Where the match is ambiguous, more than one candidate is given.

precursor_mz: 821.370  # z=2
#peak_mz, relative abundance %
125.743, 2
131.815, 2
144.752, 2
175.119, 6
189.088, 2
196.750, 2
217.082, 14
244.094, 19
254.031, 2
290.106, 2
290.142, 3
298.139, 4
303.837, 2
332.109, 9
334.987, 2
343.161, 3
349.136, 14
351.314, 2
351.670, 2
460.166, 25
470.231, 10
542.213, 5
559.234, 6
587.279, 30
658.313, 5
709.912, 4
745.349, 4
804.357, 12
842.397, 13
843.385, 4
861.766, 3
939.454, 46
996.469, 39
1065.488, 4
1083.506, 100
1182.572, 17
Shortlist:
  TDDQVSGPPSAPAEDR (0.99)
PTMs: none
Molecular formula: C66H104N20O29
Theoretical neutral mass: 1640.7278 Da
Share of listed intensity explained: 86%
Marked peaks: y1 = 175.119 | y2 = 290.142 | y5 = 587.279 | y6 = 658.313 | y7 = 745.349 | y8 = 842.397 | y9 = 939.454 | y9++ = 470.231 | y10 = 996.469 | y11 = 1083.506 | y12 = 1182.572 | b2 = 217.082 | b3 = 332.109 | b4 = 460.166 | b5 = 559.234 | y11-H2O = 1065.488 | b5-NH3 = 542.213 | a2 = 189.088 | int DQ = 244.094 | int PAE = 298.139 | int DQV = 343.161

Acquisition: organism=Homo sapiens. The peptide ions were fragmented by HCD.